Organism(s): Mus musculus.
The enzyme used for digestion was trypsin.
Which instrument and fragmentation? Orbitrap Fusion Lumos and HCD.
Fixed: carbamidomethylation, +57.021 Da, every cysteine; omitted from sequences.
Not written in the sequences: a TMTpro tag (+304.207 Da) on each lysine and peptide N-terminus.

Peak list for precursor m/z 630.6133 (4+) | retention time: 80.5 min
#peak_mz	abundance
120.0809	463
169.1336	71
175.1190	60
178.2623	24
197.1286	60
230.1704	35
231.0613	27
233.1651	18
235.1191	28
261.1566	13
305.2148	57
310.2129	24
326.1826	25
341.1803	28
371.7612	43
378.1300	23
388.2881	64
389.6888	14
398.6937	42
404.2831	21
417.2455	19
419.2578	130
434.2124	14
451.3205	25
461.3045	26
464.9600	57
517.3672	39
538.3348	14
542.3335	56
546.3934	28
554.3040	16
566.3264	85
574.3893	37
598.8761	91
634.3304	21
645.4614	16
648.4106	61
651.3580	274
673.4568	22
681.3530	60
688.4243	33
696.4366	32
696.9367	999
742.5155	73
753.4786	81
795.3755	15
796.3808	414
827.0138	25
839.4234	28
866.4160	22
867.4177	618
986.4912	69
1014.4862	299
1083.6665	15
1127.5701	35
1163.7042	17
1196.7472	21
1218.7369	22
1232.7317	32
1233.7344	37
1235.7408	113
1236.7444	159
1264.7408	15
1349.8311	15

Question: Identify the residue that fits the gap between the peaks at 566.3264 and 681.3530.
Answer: The difference is 115.0266, which corresponds to aspartate (D), residue mass 115.0269.

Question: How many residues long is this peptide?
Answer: It contains 16 residues.

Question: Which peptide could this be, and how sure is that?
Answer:
* NFDDAFLPVLKPHLER, probability 0.99

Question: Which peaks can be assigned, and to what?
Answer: 120.0809 (Imm-F) | 169.1336 (int PV-CO) | 175.1190 (y1) | 197.1286 (int PV) | 231.0613 (int DD) | 235.1191 (int PH) | 305.2148 (cleaved tag) | 310.2129 (int LPV) | 326.1826 (y5^2+) | 378.1300 (int FDD) | 417.2455 (y3) | 419.2578 (b1) | 464.9600 (y9^3+) | 538.3348 (a2) | 542.3335 (y6^2+) | 546.3934 (int LK) | 554.3040 (y4) | 566.3264 (b2) | 598.8761 (y7^2+) | 634.3304 (y5-NH3) | 645.4614 (int VLK) | 648.4106 (y8^2+) | 651.3580 (y5) | 681.3530 (b3) | 688.4243 (y9-NH3^2+) | 696.9367 (y9^2+) | 742.5155 (int PVLK) | 753.4786 (y10^2+) | 796.3808 (b4) | 827.0138 (y11^2+) | 839.4234 (a5) | 867.4177 (b5) | 986.4912 (a6) | 1014.4862 (b6) | 1083.6665 (y6) | 1127.5701 (b7) | 1196.7472 (y7)

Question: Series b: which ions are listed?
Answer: b1, b2, b3, b4, b5, b6 and b7.

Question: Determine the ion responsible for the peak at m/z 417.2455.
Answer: Assignment for m/z 417.2455: y3, i.e. the last 3 residues (LER), charge 1+.

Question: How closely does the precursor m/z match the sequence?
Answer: Calculated m/z 630.6121 implies an error of +1.9 ppm.